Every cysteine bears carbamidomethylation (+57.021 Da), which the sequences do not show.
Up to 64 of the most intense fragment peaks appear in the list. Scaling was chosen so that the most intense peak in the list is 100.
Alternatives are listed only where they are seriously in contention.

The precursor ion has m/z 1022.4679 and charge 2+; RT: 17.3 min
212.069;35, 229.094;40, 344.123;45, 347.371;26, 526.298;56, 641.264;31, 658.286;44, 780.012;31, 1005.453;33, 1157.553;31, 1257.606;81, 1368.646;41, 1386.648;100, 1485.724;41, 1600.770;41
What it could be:
1) NNDTNVETQNDSSVHIEK, probability 90%
Mods: none
Theoretical neutral mass: 2042.9141 Da
Error: +3.5 ppm
Share of listed intensity explained: 76%
Bond coverage: 6 of 17
Neutral mass: 2042.921 Da
Order not shown by the fragments: T4-N5, T8-V14, H15-K18
Matched peaks: 1386.65 -> y12 | 1257.61 -> y11 | 526.30 -> y4 | 344.12 -> b3 | 658.29 -> b6 | 1485.72 -> y13 | 1368.65 -> y12-18 | 229.09 -> b2 | 212.07 -> b2-17 | 641.26 -> b6-17

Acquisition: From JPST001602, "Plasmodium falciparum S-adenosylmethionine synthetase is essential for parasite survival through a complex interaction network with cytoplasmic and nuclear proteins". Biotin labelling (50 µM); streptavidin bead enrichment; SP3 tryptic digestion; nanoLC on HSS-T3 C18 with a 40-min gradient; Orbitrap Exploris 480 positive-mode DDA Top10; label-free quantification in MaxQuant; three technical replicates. The sample: organism: Plasmodium falciparum; strain: NF54; extract: streptavidin pull-down of biotinylated proteins; method: nanoLC-MS/MS Orbitrap Exploris 480 DDA positive mode. Digestion was done with trypsin. MS2 fragmentation method: HCD.